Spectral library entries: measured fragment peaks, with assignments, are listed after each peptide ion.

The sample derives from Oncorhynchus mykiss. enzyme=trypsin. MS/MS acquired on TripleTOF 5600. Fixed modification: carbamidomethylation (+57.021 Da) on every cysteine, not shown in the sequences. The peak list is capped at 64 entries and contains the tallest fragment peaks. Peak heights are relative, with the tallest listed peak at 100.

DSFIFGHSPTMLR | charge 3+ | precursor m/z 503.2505
203.069 8 b2
204.129 2
207.110 7
225.098 8 int. HS
226.095 2
227.173 8
233.163 22 int. FI-CO
235.110 7 int. SF
243.135 2
261.157 4 int. FI
263.105 4
275.171 3
282.119 3 int. GHS
288.204 4 y2
304.133 6
314.163 2
324.146 3
332.125 26 b3-H2O
342.156 11 int. FGH
342.200 4
350.135 14 b3
376.185 4
386.197 2
404.216 5
412.217 9 y7-H2O^2
419.243 3 y3
429.190 8 int. FGHS
432.208 2
435.265 5
463.216 3 b4
494.263 11
497.245 3 prec-H2O^3
514.260 11 y9-H2O^2
517.300 4
520.288 6 y4
542.280 4
550.294 16
600.313 4 y5-NH3
602.316 2
617.340 58 y5
630.353 2
633.283 2
649.370 7
653.343 29 y11^2
661.349 2
664.366 7
674.369 3
686.380 5
687.355 3 y6-NH3
704.377 71 y6
761.364 2
762.451 4
779.394 100
841.432 12 y7
841.438 9
880.446 6 y8-H2O
892.480 16
898.446 12
898.455 18 y8
1009.467 4
1045.520 71 y9
1140.594 4 y10-H2O
1158.610 41 y10
1287.669 3 y11-H2O
Probability correct: 0.99